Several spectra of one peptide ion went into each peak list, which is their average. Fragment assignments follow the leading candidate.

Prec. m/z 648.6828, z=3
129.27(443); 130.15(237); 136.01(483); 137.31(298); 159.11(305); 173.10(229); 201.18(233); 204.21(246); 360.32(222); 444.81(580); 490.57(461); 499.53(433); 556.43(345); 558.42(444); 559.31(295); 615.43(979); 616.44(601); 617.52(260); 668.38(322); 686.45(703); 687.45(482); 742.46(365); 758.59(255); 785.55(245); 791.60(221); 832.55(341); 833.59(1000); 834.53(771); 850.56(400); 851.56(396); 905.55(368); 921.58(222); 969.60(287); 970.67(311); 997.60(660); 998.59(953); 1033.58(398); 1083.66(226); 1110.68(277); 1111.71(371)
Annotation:
204.21: y2 +GK
360.32: y4 +GV
558.42: y6 +PT
615.43: y7 +G
686.45: y8 +A
833.59: y9 +F
998.59: b9
1111.71: b10 +I
556.43: b10(2+)
742.46: b14(2+)
129.27: y1-H2O
1083.66: a10
Peptide candidates: {"N(+0.98)PNRPIASFIFAGPTGVGK": 0.55, "NPN(+0.98)RPIASFIFAGPTGVGK": 0.45}
Too few site-determining ions to place the modification firmly.

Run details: Origin (species): Zea mays. Fragment ions were generated by HCD. Low-resolution MS/MS; allow 0.5 m/z on fragment masses.